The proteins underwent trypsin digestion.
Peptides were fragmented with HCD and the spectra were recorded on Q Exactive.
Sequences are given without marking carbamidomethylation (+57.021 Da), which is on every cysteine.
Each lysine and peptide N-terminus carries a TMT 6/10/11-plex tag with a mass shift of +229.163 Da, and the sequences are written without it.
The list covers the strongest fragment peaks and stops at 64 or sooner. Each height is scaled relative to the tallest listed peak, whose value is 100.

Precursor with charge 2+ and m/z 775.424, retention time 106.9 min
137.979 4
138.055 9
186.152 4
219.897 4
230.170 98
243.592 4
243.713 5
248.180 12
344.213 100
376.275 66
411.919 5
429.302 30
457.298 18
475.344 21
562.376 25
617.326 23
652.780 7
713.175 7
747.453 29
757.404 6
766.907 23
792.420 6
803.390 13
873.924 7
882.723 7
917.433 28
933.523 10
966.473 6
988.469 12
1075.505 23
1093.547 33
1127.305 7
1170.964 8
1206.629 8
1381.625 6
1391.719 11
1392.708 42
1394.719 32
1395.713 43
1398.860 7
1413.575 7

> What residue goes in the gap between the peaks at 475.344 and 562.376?
The distance between the peaks is 87.032, which fits the residue mass of serine (S), 87.032.

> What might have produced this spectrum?
NICGENASVK
ID confidence: 99%

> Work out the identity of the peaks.
y1 = 376.275, y2 = 475.344, y3 = 562.376, y5 = 747.453, y7 = 933.523, y8 = 1093.547, y9 = 1206.629, b1 = 344.213, b2 = 457.298, b3 = 617.326, b5 = 803.390, b6 = 917.433, b7 = 988.469, b8 = 1075.505, a2 = 429.302, prec-NH3++ = 766.907, cleaved tag = 230.170

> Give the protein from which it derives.
Phosphatidylinositol 4-phosphate 3-kinase C2 domain-containing subunit alpha (PIK3C2A, O00443), residues 416 to 425.

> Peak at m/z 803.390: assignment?
m/z 803.390 is due to b5, that is, the first 5 residues (NICGE), charge 1+.

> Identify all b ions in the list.
b1, b2, b3, b5, b6, b7 and b8.

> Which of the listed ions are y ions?
y1, y2, y3, y5, y7, y8 and y9.